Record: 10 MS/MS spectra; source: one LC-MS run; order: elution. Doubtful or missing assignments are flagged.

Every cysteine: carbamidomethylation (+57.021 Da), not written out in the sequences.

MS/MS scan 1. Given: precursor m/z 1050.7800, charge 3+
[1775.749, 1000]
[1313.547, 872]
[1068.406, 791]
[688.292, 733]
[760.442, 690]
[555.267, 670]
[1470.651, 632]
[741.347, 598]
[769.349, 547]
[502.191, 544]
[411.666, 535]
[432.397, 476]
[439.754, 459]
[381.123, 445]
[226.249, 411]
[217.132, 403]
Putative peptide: YCGGHLCYGPPIQEGFYYDMWHENR picked at isotope +1 (confidence 85%); alternatively another sequence or form (confidence 15%)
Backbone bonds with an ion: 6 of 24 | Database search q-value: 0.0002 | Order taken from the database: Y1-G3, G4-L6, C7-G9, P10-F16, Y17-M20, H22-R25
Interpreted peaks: 381.123 (b3); 555.267 (y4); 688.292 (b6); 741.347 (y5); 1068.406 (b9); 1313.547 (y9)

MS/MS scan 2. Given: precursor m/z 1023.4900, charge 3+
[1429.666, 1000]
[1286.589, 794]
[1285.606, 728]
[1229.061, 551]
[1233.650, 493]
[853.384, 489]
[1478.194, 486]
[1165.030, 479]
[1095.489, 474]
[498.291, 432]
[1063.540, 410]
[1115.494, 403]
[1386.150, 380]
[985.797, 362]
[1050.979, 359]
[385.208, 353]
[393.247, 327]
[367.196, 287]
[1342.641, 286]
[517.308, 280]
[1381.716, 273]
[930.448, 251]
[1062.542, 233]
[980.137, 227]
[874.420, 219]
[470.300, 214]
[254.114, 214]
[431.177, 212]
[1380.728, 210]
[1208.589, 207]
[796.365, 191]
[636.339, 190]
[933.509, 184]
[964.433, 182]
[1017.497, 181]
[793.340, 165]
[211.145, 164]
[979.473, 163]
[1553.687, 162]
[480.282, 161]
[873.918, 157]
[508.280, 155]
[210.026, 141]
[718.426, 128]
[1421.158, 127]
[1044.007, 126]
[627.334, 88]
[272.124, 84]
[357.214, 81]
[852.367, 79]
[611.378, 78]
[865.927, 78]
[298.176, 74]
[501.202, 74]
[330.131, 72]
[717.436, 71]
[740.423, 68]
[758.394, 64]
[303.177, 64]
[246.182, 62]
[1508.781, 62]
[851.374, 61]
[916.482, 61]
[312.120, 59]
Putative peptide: IPSSLLEVEFRN[Deamidated]ESEELNQGCGADFVK (confidence 90%)
Backbone bonds with an ion: 18 of 26 | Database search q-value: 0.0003 | Order taken from the database: F10-E13, S14-E16, N18-Q19, G22-A23, V26-K27
Interpreted peaks: 211.145 (b2); 246.182 (y2); 254.114 (int. PSS-H2O); 272.124 (int. PSS); 298.176 (b3); 357.214 (a4); 367.196 (b4-H2O); 385.208 (b4); 393.247 (y3); 470.300 (a5); 480.282 (b5-H2O); 498.291 (b5); 508.280 (y4); 611.378 (b6); 627.334 (int. PSSLLE); 636.339 (y6); 740.423 (b7); 758.394 (b13++); 796.365 (y7); 853.384 (y8); 964.433 (y9-NH3); 985.797 (y26+++); 1017.497 (parent-H2O+++); 1050.979 (y18++); 1095.489 (y10); 1115.494 (y19++); 1165.030 (y20++); 1208.589 (y11); 1342.641 (y23++); 1386.150 (y24++); 1421.158 (y25-NH3++); 1429.666 (y25++); 1478.194 (y26++); 1553.687 (y14)

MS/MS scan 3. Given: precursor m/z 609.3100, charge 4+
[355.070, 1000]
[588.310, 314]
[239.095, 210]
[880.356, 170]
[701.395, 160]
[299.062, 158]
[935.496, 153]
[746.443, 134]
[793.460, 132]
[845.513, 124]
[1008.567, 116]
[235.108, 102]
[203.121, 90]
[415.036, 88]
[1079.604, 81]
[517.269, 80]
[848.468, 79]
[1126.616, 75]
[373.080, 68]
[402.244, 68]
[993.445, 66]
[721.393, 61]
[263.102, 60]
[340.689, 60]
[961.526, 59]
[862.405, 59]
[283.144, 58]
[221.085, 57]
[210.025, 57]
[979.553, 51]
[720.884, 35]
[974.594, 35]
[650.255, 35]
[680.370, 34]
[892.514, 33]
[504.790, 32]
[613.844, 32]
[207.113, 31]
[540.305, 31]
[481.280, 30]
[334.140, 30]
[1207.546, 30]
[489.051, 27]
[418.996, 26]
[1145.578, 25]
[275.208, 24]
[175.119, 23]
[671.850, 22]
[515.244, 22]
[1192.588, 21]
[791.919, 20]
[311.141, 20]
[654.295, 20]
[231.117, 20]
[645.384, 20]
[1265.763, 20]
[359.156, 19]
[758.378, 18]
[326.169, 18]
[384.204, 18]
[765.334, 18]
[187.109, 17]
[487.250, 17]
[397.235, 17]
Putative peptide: MVFHYSDIVDFAYVTQEIKK picked at isotope +1 (confidence 99%)
Backbone bonds with an ion: 12 of 19 | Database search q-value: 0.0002 | Order taken from the database: M1-V2, F3-H4, Y5-S6, V9-D10, Q16-I18
Interpreted peaks: 203.121 (a2); 231.117 (b2); 275.208 (y2); 334.140 (int. DFA); 359.156 (int. TQE); 384.204 (int. VFH); 487.250 (a4); 504.790 (y8++); 515.244 (b4); 540.305 (y9++); 613.844 (y10++); 645.384 (y5); 720.884 (y12++); 721.393 (y12++ M+1); 746.443 (y6); 765.334 (b6); 845.513 (y7); 880.356 (b7); 993.445 (b8); 1008.567 (y8); 1079.604 (y9); 1207.546 (b10)

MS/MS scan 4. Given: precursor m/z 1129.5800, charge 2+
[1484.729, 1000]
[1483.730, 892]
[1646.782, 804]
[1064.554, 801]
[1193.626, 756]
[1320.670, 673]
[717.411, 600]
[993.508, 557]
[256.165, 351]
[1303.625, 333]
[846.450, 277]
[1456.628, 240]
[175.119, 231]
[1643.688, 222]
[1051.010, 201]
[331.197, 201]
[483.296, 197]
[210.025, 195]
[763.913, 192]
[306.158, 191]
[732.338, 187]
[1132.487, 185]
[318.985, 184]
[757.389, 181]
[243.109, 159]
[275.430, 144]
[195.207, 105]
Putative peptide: AALLNQYYQQAFEGQLIMR picked at isotope +1 (confidence 98%)
Backbone bonds with an ion: 11 of 18 | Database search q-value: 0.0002 | Order taken from the database: A1-L3, L4-N5, G14-I17
Interpreted peaks: 175.119 (y1); 243.109 (int. NQ); 256.165 (b3); 306.158 (y2); 483.296 (b5); 717.411 (y6); 757.389 (b7-NH3); 846.450 (y7); 993.508 (y8); 1064.554 (y9); 1320.670 (y11); 1483.730 (y12); 1484.729 (y12 M+1); 1646.782 (y13)

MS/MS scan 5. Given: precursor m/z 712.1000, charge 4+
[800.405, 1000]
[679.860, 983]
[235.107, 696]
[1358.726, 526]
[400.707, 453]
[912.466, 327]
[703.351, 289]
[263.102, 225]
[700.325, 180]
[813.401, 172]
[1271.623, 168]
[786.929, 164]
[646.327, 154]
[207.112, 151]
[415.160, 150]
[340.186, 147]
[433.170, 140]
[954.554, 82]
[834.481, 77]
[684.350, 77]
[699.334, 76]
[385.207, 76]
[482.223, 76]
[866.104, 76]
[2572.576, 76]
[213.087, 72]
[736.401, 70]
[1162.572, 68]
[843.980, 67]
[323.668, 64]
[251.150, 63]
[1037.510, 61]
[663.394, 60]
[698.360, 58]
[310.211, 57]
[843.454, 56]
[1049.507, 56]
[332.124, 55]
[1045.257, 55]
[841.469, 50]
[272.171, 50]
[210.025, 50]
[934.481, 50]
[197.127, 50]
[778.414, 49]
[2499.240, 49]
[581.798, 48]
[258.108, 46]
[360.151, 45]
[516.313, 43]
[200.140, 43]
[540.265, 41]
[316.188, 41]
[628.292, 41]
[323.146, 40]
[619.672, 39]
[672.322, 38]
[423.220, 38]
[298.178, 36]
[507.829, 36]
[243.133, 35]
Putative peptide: AYWAAHIVPDFPLEAESFPGPNYPR picked at isotope +1 (confidence 90%)
Backbone bonds with an ion: 9 of 24 | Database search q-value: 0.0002 | Order taken from the database: A1-Y2, W3-H6, P9-F11, P12-F18, P21-Y23, P24-R25
Interpreted peaks: 197.127 (int. VP); 207.112 (a2); 213.087 (int. PD); 235.107 (b2); 243.133 (int. LE); 251.150 (int. HI); 263.102 (int. DF); 272.171 (y2); 310.211 (int. IVP); 323.668 (y5++); 340.186 (int. PLE); 400.707 (y7++); 540.265 (int. PLEAE); 646.327 (y5); 672.322 (a6); 699.334 (int. PDFPLE); 700.325 (b6); 703.351 (y6); 800.405 (y7); 813.401 (b7); 912.466 (b8); 1271.623 (b11)

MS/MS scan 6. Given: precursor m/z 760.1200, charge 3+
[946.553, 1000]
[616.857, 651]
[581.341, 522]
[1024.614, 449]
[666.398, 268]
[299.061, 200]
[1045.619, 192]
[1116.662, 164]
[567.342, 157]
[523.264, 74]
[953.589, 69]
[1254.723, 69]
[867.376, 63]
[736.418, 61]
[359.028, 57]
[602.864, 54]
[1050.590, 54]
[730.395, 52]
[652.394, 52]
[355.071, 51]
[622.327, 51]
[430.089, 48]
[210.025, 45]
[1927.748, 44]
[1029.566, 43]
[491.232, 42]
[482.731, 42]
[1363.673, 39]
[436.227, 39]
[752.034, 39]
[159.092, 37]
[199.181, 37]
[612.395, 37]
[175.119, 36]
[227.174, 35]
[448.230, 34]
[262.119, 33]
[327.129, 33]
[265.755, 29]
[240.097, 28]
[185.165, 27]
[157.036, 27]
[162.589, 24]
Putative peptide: LLADRLTAVAHAVPLLFAVMR picked at isotope +1 (confidence 90%)
Backbone bonds with an ion: 8 of 20 | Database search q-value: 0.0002 | Order taken from the database: A3-V9, P14-L15, L16-M20
Interpreted peaks: 175.119 (y1); 199.181 (a2); 227.174 (b2); 581.341 (b11++); 616.857 (b12++); 666.398 (b13++); 736.418 (y6); 946.553 (y8); 953.589 (b9); 1024.614 (b10); 1045.619 (y9); 1116.662 (y10)

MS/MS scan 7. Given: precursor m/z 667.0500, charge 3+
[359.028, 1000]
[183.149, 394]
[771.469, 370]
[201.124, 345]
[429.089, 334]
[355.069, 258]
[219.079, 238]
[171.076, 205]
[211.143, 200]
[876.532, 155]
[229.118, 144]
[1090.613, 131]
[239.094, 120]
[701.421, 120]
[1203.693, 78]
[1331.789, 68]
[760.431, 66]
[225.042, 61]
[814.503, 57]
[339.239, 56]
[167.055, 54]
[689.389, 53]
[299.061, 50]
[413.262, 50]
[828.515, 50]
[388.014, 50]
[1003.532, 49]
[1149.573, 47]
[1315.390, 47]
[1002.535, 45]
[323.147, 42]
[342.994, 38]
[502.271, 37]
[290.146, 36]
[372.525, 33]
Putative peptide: DMPLPLKLFELQDVIVK picked at isotope +1 (confidence 90%)
Backbone bonds with an ion: 7 of 16 | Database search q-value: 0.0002 | Order taken from the database: D1-M2, P3-L4, P5-L6, F9-E10, Q12-K17
Interpreted peaks: 219.079 (a2); 339.239 (int. PLK); 701.421 (y6); 771.469 (y13++); 814.503 (y7); 876.532 (y15++); 1090.613 (y9); 1203.693 (y10); 1331.789 (y11)

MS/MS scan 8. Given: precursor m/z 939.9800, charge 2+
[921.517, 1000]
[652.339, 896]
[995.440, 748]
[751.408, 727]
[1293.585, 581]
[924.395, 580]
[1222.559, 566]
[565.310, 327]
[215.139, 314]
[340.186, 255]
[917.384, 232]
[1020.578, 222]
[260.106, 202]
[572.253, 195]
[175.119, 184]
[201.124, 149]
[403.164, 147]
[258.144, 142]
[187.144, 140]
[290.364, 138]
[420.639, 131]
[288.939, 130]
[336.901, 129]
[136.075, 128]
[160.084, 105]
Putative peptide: TLVSALANLAGMFENGNR picked at isotope +1 (confidence 90%)
Backbone bonds with an ion: 6 of 17 | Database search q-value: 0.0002 | Order taken from the database: T1-L2, V3-L6, N8-L9, G11-N17
Interpreted peaks: 175.119 (y1); 187.144 (a2); 215.139 (b2); 258.144 (int. VSA); 260.106 (int. AGM); 572.253 (y5-NH3); 924.395 (y8); 995.440 (y9); 1222.559 (y11); 1293.585 (y12)

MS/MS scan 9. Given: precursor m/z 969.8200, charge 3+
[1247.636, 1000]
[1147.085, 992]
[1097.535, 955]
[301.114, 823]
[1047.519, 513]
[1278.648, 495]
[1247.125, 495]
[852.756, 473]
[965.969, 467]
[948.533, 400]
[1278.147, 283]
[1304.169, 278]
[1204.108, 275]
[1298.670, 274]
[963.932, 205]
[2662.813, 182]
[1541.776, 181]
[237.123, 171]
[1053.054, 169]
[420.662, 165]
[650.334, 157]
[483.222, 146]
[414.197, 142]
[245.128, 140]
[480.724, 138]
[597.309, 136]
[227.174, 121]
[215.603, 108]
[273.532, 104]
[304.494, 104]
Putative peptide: NGEISLVTYSSDVSGVIQSFVERYEK picked at isotope +1 (confidence 60%); alternatively another sequence or form (confidence 40%)
Interpreted peaks: 301.114 (b3); 414.197 (b4); 483.222 (b5-H2O); 1097.535 (y19++); 1247.125 (y22++); 1247.636 (y22++ M+1); 1298.670 (y10)

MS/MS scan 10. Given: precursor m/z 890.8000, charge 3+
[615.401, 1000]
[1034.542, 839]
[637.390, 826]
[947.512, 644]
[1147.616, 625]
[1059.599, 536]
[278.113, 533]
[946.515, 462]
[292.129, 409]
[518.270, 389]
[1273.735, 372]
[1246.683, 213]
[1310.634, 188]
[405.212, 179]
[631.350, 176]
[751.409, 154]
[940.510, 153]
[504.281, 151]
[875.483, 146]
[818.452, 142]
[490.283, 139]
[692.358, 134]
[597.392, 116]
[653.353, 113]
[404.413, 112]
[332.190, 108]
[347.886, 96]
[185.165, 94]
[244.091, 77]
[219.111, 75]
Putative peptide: SGFLVGDSITFADIVISENITTLEK picked at isotope +1 (confidence 90%)
Backbone bonds with an ion: 10 of 24 | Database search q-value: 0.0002 | Order taken from the database: S1-F3, G6-D13, N19-T21, T22-K25
Interpreted peaks: 292.129 (b3); 405.212 (b4); 490.283 (y4); 504.281 (b5); 818.452 (y7); 947.512 (y8); 1034.542 (y9); 1147.616 (y10); 1246.683 (y11); 1310.634 (b13)

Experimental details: Taxonomy: Caenorhabditis elegans. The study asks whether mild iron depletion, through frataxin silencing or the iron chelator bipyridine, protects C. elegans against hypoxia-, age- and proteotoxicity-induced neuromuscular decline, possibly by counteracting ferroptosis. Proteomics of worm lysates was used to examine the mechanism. Conditions of this sample: material: whole worms; extract: tryptic digest of worm lysate. Digest: trypsin. Mass spectrometer: Q Exactive.